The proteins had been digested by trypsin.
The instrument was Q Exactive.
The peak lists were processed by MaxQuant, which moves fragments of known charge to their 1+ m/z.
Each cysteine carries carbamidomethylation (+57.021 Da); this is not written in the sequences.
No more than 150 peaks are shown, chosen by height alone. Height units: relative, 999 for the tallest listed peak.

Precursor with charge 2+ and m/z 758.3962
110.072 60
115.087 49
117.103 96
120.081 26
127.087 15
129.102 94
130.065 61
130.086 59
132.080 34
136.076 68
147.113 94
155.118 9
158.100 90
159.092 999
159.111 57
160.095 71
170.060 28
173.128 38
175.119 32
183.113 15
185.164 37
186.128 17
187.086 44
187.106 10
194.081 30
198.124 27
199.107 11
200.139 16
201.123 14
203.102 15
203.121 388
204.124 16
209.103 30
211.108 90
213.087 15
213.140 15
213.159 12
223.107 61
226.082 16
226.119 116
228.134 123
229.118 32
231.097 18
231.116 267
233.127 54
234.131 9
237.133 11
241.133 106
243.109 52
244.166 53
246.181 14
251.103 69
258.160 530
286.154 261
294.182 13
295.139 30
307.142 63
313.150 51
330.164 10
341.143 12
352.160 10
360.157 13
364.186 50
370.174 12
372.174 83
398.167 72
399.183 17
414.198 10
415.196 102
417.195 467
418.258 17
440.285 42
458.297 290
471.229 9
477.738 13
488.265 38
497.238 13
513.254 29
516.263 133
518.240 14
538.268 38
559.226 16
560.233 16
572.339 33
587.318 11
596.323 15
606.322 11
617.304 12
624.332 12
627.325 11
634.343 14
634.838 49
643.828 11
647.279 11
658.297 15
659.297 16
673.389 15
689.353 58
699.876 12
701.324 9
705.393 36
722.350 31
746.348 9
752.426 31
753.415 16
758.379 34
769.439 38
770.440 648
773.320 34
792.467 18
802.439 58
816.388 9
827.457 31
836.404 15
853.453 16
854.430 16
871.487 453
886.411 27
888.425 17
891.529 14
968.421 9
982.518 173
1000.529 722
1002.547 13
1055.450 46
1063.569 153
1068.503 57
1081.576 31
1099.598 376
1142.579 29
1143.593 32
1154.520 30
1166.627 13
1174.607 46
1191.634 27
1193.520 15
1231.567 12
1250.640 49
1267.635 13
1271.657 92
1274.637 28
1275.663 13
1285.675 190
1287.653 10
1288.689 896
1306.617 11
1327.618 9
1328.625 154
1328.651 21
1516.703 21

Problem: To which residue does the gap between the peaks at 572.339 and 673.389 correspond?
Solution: The interval measures 101.050 and matches threonine (T), residue mass 101.048.

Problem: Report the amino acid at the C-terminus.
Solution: K, lysine.

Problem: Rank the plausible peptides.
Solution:
  MVWVETPTNPTLK	0.99

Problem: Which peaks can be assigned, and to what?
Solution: 147.113 [y1], 458.297 [y4], 572.339 [y5], 673.389 [y6], 770.440 [y7], 871.487 [y8], 1000.529 [y9], 1099.598 [y10], 1285.675 [y11], 231.116 [b2], 417.195 [b3], 516.263 [b4], 746.348 [b6], 129.102 [y1-H2O], 130.086 [y1-NH3], 440.285 [y4-H2O], 752.426 [y7-H2O], 753.415 [y7-NH3], 982.518 [y9-H2O], 634.343 [y11-H2O++], 399.183 [b3-H2O], 203.121 [a2], 488.265 [a4], 199.107 [int. TP], 201.123 [int. VE-CO], 203.102 [int. ET-CO], 211.108 [int. VE-H2O], 213.087 [int. ET-H2O], 229.118 [int. VE], 231.097 [int. ET], 258.160 [int. VW-CO], 286.154 [int. VW], 295.139 [int. PTN-H2O], 313.150 [int. PTN], 330.164 [int. VET], 414.198 [int. TPTN], 415.196 [int. WVE], 624.332 [int. PTNPTL], 159.092 [imm. W], 160.095 [imm. W iso1], 204.124 [a2 iso1]

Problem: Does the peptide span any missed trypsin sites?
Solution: No missed cleavages.

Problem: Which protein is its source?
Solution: cystathionine gamma-lyase (NEMVEDRAFT_v1g184363, A7S143), residues 151 to 163.

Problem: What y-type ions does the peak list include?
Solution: y1, y4, y5, y6, y7, y8, y9, y10 and y11.

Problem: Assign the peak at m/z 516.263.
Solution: m/z 516.263 is b4: the first 4 residues (MVWV), charge 1+.